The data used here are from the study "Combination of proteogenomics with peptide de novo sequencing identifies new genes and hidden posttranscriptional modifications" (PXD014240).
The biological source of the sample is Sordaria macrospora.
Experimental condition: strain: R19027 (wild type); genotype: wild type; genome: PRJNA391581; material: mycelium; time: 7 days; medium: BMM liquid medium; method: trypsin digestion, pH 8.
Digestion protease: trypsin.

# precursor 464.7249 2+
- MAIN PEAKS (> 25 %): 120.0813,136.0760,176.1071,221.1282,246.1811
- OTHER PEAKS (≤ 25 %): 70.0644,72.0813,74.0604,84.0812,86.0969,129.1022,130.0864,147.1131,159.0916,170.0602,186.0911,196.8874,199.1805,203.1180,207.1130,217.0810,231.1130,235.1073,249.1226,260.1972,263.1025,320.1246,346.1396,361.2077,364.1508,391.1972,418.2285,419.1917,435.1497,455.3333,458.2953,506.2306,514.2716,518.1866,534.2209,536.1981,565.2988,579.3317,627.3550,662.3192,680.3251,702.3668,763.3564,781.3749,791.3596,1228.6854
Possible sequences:
  FTDFGDVK	99%
Modified residues: none
Formula: C43H61N9O14
Calculated monoisotopic mass: 927.4338 Da
Precursor error: +1.6 ppm
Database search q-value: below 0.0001
Protein match: dynamin GTPase (SMACR_08468, A0A8S8ZH50)
Species: Sordaria macrospora
Residues the ladder does not order: none
Annotation: immonium V 72.0813; immonium T 74.0604; immonium K-NH3 84.0812; immonium F 120.0813; y1-H2O 129.1022; y1-NH3 130.0864; y1 147.1131; internal TD 217.0810; a2 221.1282; b2-H2O 231.1130; internal DF-CO 235.1073; y2 246.1811; b2 249.1226; internal DF 263.1025; internal DFG 320.1246; b3-H2O 346.1396; y3 361.2077; b3 364.1508; y4 418.2285; internal FGDV 419.1917; internal DFGD 435.1497; y5 565.2988; y6-H2O 662.3192; y6 680.3251; y7-H2O 763.3564; y7 781.3749